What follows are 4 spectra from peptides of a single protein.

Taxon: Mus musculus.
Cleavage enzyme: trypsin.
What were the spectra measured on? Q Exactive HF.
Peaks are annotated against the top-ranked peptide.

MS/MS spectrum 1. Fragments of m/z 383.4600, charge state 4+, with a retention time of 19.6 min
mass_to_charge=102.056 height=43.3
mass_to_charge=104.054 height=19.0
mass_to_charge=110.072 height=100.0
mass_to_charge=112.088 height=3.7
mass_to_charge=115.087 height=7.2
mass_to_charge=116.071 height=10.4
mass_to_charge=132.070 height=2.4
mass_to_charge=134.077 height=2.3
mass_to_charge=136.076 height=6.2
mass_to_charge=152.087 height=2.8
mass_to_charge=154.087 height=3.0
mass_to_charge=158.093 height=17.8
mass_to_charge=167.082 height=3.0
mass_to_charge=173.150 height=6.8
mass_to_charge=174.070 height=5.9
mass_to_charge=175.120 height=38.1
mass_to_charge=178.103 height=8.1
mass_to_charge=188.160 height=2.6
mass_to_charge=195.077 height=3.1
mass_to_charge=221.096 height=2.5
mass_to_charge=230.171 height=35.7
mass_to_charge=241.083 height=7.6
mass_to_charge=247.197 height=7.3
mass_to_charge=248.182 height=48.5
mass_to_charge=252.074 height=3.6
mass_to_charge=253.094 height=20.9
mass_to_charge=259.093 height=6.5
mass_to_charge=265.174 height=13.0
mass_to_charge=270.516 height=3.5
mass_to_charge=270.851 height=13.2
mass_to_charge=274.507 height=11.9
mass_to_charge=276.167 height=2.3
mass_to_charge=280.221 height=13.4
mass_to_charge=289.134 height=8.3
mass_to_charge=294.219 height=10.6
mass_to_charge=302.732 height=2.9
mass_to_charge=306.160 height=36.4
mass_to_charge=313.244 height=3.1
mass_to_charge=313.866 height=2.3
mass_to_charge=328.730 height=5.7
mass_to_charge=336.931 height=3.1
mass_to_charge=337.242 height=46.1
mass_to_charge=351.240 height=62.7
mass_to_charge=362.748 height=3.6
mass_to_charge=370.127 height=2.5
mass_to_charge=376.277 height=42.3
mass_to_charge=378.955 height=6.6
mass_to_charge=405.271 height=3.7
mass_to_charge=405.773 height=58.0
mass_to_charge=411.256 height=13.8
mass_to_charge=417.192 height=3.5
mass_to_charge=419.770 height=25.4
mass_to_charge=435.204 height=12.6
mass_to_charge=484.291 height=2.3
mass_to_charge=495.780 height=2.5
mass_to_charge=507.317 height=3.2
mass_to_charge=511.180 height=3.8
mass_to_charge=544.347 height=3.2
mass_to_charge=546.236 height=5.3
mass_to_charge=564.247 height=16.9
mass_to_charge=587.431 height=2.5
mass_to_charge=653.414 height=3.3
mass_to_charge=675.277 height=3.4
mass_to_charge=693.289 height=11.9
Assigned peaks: immonium E (102.056), immonium M (104.054), immonium H (110.072), immonium R-NH3 (112.088), y(1)-NH3 (158.093), y(1) (175.120), cleaved tag (230.171), int EE-H2O (241.083), int EE (259.093), y(2)-NH3 (289.134), b(1) 2+ (294.219), y(2) (306.160), b(2) 2+ (351.240), precursor-H2O 4+ (378.955), b(3)-NH3 2+ (411.256), y(3)-H2O (417.192), b(3) 2+ (419.770), y(3) (435.204), b(4) 2+ (484.291), y(4)-H2O (546.236), y(4) (564.247), b(1) (587.431), y(5)-H2O (675.277), y(5) (693.289)
Sequence: (+229.16)-K(+229.16)NHEEEMR
Probability: 0.99

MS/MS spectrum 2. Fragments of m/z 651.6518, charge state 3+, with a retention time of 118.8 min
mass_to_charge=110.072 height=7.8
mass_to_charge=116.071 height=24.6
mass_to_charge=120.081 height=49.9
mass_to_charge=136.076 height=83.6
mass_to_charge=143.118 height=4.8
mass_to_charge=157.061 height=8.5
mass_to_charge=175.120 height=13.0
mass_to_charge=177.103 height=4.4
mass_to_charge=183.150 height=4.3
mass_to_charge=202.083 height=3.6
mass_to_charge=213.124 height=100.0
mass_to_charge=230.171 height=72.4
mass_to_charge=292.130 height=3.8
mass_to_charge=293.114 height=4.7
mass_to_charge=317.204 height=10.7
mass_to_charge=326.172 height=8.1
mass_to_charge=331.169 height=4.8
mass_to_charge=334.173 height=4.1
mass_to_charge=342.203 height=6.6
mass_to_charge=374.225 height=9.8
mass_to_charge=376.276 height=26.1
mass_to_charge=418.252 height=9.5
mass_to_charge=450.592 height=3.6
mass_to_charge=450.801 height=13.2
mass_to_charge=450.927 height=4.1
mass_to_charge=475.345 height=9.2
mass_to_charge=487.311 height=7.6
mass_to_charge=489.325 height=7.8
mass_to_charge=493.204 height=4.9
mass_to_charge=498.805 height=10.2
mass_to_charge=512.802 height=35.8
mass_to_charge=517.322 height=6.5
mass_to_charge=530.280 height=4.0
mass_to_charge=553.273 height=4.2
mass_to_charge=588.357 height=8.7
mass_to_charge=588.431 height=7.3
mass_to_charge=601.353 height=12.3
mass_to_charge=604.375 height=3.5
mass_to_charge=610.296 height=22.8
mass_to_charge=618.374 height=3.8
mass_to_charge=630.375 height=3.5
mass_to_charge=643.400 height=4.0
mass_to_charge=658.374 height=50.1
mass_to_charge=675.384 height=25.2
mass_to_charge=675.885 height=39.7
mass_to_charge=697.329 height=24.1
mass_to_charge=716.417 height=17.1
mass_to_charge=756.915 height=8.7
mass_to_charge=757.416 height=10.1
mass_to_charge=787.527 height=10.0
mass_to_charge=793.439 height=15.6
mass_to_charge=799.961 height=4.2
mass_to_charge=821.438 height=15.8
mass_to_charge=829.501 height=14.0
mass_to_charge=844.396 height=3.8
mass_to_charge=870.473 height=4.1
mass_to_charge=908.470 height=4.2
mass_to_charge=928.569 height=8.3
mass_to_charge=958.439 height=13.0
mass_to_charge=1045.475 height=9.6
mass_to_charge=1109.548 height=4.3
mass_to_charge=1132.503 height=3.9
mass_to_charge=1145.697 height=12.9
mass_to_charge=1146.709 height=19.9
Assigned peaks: immonium F (120.081), immonium Y (136.076), y(1) (175.120), int SGG (202.083), cleaved tag (230.171), int GFS (292.130), b(2) (374.225), b(3) (487.311), y(5) (553.273), b(5) (601.353), y(6) (610.296), a(6) (630.375), b(6) (658.374), y(7) (697.329), a(7) (793.439), b(7) (821.438), y(8) (844.396), b(8) (908.470), y(10) (958.439), y(11) (1045.475), b(11) (1109.548), y(12) (1132.503)
Sequence: (+229.16)-GSLGGGYSSGGFSGGSFSR
Probability: 0.99

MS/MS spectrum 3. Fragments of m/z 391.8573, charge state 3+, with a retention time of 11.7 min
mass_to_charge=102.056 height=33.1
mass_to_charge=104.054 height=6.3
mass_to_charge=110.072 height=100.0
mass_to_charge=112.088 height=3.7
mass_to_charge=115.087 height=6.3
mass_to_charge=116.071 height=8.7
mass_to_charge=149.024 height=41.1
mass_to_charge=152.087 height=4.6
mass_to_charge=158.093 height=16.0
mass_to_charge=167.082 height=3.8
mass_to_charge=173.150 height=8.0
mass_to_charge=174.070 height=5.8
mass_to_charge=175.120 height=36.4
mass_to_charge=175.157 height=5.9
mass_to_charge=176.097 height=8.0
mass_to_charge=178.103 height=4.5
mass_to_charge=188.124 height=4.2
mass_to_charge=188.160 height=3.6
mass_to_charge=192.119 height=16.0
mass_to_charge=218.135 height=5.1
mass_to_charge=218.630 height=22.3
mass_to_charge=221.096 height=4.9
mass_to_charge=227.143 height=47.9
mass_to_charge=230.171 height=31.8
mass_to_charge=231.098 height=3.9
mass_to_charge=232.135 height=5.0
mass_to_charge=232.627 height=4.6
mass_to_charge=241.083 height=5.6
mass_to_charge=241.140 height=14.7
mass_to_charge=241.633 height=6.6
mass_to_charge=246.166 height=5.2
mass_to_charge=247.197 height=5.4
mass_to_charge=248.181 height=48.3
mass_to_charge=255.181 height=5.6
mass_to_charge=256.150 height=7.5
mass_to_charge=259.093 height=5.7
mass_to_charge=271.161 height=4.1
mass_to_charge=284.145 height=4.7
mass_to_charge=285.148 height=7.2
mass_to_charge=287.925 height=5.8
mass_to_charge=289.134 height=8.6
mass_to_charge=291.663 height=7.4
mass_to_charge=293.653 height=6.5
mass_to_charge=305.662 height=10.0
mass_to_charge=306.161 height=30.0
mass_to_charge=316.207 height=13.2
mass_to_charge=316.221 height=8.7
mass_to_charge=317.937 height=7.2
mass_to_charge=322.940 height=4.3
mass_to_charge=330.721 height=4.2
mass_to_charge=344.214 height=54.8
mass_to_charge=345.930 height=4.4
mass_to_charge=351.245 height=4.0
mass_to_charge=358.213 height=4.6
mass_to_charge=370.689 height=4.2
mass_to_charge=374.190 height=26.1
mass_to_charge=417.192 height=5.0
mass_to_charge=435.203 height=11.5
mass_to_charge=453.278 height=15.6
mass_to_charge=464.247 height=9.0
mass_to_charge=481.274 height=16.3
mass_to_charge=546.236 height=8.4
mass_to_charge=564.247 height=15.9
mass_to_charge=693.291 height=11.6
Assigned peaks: immonium E (102.056), immonium M (104.054), immonium H (110.072), immonium R-NH3 (112.088), y(1)-NH3 (158.093), y(1) (175.120), cleaved tag (230.171), int EE-CO (231.098), b(2)-H2O 2+ (232.135), b(2)-NH3 2+ (232.627), int EE-H2O (241.083), b(2) 2+ (241.140), int EE (259.093), y(2)-NH3 (289.134), b(3) 2+ (305.662), y(2) (306.161), a(1) (316.221), b(1) (344.214), y(3)-H2O (417.192), y(3) (435.203), a(2) (453.278), b(2)-NH3 (464.247), b(2) (481.274), y(4)-H2O (546.236), y(4) (564.247), y(5) (693.291)
Sequence: (+229.16)-NHEEEMR
Probability: 0.99

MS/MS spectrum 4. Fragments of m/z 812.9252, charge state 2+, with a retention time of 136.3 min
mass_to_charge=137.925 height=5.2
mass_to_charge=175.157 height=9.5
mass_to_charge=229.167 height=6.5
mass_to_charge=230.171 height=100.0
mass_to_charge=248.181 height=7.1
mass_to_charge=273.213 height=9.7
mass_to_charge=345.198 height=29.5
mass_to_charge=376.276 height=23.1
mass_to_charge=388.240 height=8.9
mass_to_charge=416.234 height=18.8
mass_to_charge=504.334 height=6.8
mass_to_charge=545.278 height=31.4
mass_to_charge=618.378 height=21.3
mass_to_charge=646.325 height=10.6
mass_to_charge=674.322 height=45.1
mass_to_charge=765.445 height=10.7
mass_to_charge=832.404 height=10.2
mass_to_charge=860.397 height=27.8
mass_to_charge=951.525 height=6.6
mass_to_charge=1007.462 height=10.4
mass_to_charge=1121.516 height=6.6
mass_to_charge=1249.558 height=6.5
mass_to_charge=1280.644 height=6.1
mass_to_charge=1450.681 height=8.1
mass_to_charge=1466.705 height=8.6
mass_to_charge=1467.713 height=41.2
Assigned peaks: cleaved tag (230.171), b(1) (345.198), y(1) (376.276), a(2) (388.240), b(2) (416.234), y(2) (504.334), b(3) (545.278), y(3) (618.378), a(4) (646.325), b(4) (674.322), y(4) (765.445), a(5) (832.404), b(5) (860.397), y(5) (951.525), b(6) (1007.462), b(7) (1121.516), b(8) (1249.558), y(8) (1280.644)
Sequence: (+229.16)-DAEEWFNQK(+229.16)
Probability: 0.99

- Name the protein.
  Keratin, type I cytoskeletal 10 (Krt10, P02535).

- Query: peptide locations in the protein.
  GSLGGGYSSGGFSGGSFSR (33-51), KNHEEEMR (283-290), NHEEEMR (284-290), DAEEWFNQK (333-341).

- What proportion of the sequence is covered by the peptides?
  Coverage 6% (36/570 residues).